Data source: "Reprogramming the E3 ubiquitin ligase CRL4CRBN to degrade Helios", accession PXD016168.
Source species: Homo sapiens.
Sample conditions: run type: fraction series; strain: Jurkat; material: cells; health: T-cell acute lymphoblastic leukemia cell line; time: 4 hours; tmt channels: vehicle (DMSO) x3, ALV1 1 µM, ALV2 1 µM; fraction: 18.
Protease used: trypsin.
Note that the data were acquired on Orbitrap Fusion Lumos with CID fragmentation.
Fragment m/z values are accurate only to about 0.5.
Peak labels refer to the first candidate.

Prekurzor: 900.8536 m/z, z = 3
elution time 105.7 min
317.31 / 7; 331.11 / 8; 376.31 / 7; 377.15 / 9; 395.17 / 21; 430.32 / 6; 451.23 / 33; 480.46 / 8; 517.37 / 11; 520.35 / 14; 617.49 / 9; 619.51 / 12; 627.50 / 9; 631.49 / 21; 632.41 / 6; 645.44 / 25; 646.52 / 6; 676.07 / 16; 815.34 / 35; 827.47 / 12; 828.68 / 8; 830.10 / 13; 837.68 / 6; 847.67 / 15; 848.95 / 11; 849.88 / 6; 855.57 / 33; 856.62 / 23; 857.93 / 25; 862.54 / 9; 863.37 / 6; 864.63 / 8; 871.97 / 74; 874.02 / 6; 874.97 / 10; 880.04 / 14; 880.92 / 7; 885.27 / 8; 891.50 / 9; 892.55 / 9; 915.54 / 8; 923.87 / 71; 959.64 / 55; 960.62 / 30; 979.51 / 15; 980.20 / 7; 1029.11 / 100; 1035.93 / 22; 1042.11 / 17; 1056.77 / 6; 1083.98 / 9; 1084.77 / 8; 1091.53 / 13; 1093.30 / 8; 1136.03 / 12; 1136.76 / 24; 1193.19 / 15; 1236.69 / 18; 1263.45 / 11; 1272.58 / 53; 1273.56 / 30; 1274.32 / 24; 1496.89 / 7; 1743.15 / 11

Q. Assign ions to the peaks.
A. 376.31: y1 +K(tmt) | 520.35: y3 +SG | 619.51: y4 +V | 862.54: y7 +GGE | 959.64: y8 +P | 480.46: y8^2+ | 874.97: y16^2+ | 923.87: y17^2+ +P | 980.20: y18^2+ +L | 1136.03: y21^2+ +SQP | 317.31: b1 +(tmt)-S | 430.32: b2 +L | 517.37: b3 +S | 645.44: b4 +Q | 855.57: b6 +PL | 815.34: b14^2+ | 871.97: b15^2+ +L | 1091.53: b20^2+ | 627.50: b4-H2O | 837.68: b6-H2O | 617.49: a4 | 827.47: a6 | 646.52: b4 13C | 856.62: b6 13C | 863.37: y7 13C | 960.62: y8 13C

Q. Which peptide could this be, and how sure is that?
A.
1) (tmt)-SLSQPLPPRPSPAALPGGEVSGK(tmt) (confidence 0.99)

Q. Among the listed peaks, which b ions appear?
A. b1, b2, b3, b4, b6, b14, b15 and b20.

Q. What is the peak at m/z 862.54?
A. At m/z 862.54: y7, corresponding to the last 7 residues (GGEVSGK), charge 1+.

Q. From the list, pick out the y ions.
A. y1, y3, y4, y7, y8, y16, y17, y18 and y21.

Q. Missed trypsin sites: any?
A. Missed cleavages: none.